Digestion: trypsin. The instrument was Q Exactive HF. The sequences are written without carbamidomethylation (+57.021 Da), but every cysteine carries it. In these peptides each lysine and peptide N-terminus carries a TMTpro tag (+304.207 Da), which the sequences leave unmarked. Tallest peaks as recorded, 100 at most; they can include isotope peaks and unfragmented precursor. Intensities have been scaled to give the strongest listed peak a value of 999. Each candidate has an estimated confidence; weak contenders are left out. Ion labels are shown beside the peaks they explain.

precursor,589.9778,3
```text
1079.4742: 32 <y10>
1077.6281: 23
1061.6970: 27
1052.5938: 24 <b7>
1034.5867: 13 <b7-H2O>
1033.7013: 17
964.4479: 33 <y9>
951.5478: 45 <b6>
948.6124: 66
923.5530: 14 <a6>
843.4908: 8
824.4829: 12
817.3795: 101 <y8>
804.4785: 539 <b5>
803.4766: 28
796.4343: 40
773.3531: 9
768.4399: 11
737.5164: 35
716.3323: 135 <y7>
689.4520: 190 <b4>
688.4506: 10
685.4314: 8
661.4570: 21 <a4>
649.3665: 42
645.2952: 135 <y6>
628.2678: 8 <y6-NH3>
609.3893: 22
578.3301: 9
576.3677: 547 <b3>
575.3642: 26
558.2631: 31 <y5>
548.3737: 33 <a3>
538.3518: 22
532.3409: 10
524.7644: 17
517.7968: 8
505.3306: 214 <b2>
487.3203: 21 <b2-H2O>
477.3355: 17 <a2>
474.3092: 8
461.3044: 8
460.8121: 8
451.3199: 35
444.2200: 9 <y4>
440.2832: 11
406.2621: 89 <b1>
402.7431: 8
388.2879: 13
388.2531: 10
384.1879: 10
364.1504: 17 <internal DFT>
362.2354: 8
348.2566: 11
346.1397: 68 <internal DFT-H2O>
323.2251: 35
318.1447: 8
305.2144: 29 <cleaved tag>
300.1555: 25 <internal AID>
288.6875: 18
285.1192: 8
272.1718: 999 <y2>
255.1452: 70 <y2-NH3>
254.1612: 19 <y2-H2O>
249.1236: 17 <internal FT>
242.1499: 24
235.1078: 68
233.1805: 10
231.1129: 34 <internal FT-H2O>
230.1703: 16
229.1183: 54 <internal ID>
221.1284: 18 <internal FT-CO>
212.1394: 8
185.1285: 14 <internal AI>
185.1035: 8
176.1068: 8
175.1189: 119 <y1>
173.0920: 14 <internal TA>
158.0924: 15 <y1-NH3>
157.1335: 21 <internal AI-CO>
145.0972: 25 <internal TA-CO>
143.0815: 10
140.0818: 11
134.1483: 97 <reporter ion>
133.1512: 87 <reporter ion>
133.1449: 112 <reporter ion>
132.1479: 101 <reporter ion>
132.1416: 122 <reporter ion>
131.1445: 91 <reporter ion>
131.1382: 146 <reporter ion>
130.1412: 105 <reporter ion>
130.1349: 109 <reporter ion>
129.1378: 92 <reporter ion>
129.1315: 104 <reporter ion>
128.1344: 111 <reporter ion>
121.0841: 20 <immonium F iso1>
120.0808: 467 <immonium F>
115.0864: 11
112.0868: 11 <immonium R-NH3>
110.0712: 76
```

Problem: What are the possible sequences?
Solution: TVAIDFTASNGDPR
Match probability: 99%

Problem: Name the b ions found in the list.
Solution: b1, b2, b3, b4, b5, b6 and b7.